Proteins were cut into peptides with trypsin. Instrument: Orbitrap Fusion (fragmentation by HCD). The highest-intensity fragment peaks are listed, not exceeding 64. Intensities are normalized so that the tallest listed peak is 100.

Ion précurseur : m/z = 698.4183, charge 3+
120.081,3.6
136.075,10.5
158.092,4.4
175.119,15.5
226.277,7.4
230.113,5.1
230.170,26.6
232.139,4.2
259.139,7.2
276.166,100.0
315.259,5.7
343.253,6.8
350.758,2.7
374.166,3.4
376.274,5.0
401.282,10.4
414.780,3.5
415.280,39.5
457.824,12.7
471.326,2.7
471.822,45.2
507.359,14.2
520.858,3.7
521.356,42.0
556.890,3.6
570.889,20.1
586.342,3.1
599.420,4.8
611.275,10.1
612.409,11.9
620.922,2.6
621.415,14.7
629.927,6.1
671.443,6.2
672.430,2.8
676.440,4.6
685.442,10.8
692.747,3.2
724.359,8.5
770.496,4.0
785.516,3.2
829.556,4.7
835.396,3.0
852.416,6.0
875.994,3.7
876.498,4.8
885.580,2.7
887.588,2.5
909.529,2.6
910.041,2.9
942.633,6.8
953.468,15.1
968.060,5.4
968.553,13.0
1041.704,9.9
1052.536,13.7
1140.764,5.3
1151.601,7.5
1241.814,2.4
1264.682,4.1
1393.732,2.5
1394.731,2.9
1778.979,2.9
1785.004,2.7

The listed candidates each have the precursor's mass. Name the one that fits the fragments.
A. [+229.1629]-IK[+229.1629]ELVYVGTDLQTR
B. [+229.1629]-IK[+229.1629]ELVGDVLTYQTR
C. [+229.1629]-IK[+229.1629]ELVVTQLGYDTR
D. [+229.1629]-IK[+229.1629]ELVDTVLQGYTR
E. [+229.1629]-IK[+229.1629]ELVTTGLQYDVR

C = [+229.1629]-IK[+229.1629]ELVVTQLGYDTR. The b and y ion matches total 16 for A, 16 for B, 26 for C, 16 for D and 14 for E.

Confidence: 99%
Ions assigned: 136.075 imm. Y; 158.092 y1-NH3; 175.119 y1; 230.113 int TQ; 230.170 tag ion; 259.139 y2-NH3; 276.166 y2; 315.259 a1; 343.253 b1; 350.758 b2++; 374.166 y3-NH3; 415.280 b3++; 471.822 b4++; 521.356 b5++; 570.889 b6++; 611.275 y5; 612.409 b7-H2O++; 621.415 b7++; 676.440 b8-H2O++; 685.442 b8++; 692.747 precursor-NH3+++; 724.359 y6; 770.496 b10++; 829.556 b3; 835.396 y7-NH3; 852.416 y7; 875.994 y13++; 876.498 y13++ isotope; 909.529 b12++; 942.633 b4; 953.468 y8; 1041.704 b5; 1052.536 y9; 1140.764 b6; 1151.601 y10; 1241.814 b7; 1264.682 y11; 1393.732 y12; 1394.731 y12 isotope